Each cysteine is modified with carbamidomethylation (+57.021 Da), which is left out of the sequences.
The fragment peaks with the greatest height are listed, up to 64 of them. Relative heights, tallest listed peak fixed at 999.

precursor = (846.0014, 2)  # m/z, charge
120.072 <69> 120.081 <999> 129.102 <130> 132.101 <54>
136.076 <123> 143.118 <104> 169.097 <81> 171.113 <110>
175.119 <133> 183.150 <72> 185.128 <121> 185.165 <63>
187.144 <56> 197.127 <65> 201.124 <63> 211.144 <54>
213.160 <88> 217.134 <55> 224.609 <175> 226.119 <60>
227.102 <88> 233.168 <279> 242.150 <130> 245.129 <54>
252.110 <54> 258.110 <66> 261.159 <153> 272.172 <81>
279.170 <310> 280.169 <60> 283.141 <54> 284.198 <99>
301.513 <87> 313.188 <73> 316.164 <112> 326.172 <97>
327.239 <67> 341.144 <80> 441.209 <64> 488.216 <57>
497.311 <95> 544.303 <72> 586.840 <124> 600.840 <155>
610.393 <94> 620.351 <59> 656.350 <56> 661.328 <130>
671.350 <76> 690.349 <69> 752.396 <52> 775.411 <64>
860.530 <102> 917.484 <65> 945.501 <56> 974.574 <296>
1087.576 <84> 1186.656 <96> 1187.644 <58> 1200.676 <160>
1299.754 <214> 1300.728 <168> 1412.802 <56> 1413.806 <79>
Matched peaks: immonium F = 120.081, y2 = 279.170, b10 = 974.574, b13 = 1299.754, b12 = 1200.676, b12++ = 600.840, y2-H2O = 261.159, internal-GLA = 242.150, b2 = 171.113, a2 = 143.118, b9 = 860.530, b3 = 284.198, internal-PEV = 326.172, b6 = 497.311, b7 = 610.393, internal-NPE = 341.144, b14 isotope = 1413.806, internal-GLAA = 313.188, b14 = 1412.802, y1 = 132.101
Sequence: IGLAAALLHNPEVLFL (0.99)
Modifications: none | Mass error: +3.8 ppm | Intensity explained: 48% | Backbone bonds with an ion: 10 of 15 | Source protein: ABC transporter ATP-binding protein (OGH68_15785, A0ABY6IA03) | Organism: Streptomyces peucetius | Precursor neutral mass: 1689.988 Da | Peptide ends: one end was not made by the enzyme

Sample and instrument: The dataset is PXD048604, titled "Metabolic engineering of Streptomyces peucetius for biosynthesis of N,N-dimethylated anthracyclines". organism=Streptomyces peucetius subsp. caesius. The peptides result from digestion with trypsin. Instrument and fragmentation method: Q Exactive HF, HCD.